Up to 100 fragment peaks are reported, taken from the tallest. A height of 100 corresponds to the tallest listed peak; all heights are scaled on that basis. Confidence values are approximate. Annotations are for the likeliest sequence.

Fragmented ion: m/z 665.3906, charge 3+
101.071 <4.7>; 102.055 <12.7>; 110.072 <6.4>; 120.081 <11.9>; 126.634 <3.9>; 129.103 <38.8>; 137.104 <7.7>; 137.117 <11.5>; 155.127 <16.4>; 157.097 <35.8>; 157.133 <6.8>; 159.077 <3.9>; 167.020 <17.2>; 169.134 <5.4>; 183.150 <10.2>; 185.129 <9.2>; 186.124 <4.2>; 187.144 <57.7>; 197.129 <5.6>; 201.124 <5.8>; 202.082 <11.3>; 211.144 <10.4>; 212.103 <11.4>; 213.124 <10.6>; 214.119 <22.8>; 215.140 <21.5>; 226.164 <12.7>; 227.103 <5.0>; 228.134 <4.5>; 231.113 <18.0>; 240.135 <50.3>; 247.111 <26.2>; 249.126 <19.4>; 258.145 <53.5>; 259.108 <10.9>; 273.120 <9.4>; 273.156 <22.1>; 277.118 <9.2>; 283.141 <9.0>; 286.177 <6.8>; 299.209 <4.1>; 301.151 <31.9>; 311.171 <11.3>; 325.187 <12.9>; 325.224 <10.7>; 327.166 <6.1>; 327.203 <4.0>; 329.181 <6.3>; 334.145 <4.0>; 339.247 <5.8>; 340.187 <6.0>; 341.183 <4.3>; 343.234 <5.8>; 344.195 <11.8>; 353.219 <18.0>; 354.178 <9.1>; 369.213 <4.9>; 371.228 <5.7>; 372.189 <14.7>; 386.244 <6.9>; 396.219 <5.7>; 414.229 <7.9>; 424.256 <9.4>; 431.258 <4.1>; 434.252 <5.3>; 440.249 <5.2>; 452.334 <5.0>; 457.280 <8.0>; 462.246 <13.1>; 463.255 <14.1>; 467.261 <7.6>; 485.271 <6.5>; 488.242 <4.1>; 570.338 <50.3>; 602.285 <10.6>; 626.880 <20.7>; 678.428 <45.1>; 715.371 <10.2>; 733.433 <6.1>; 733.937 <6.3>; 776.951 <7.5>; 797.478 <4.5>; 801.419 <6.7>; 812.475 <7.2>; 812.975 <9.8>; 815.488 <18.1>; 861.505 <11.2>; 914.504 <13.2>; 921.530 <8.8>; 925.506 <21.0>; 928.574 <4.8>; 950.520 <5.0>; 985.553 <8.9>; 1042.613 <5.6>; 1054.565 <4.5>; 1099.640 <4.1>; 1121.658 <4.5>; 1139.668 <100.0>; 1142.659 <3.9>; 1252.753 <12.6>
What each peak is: 155.13 [y1], 226.16 [y2], 339.25 [y3], 452.33 [y4], 678.43 [y6], 815.49 [y7], 928.57 [y8], 1042.61 [y9], 1139.67 [y10], 570.34 [y10++], 1252.75 [y11], 626.88 [y11++], 733.43 [y14++], 776.95 [y15++], 812.48 [y16++], 157.10 [b2], 258.15 [b3], 371.23 [b4], 137.12 [y1-H2O], 797.48 [y7-H2O], 1121.66 [y10-H2O], 240.14 [b3-H2O], 353.22 [b4-H2O], 424.26 [b5-H2O], 129.10 [a2], 343.23 [a4], 157.13 [internal IA-CO], 159.08 [internal AS], 183.15 [internal LP-CO], 185.13 [internal IA], 187.14 [internal TI-CO], 197.13 [internal TI-H2O], 201.12 [internal VT], 202.08 [internal SGG], 211.14 [internal LP], 212.10 [internal PN], 214.12 [internal GGV], 215.14 [internal TI], 227.10 [internal PE], 228.13 [internal NI], 273.12 [internal ASGG], 286.18 [internal TIA], 301.15 [internal SGGV], 325.19 [internal LPN], 327.20 [internal GGVL], 329.18 [internal IASG], 340.19 [internal PEL], 462.25 [internal PNIH], 102.06 [Imm-E], 110.07 [Imm-H], 733.94 [y14++ 13C], 812.98 [y16++ 13C]
Peptide: GVTIASGGVLPNIHPELLAK(+8)
Estimated confidence: 0.99
Other contenders: -
Modifications: a heavy SILAC label on K20
Molecular formula: C84[13C]6H152N22[15N]2O26
Calculated monoisotopic mass: 1993.1452 Da
Intensity explained: 66%
Bond coverage: 15 of 19
Protein match: Core histone macro-H2A.1 (MACROH2A1, O75367)
Position in protein: 97-116
Organism: Homo sapiens
Neutral mass: 1993.150 Da
Order not shown by the fragments: G1-V2, G7-V9, P15-E16

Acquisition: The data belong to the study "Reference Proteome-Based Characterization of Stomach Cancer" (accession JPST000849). The sample comes from Homo sapiens. Conditions of this sample: strain: SNU-1; material: cells; health: stomach cancer; fraction: fraction 7. Digested with trypsin. Fragment spectra were generated by HCD and measured on Q Exactive.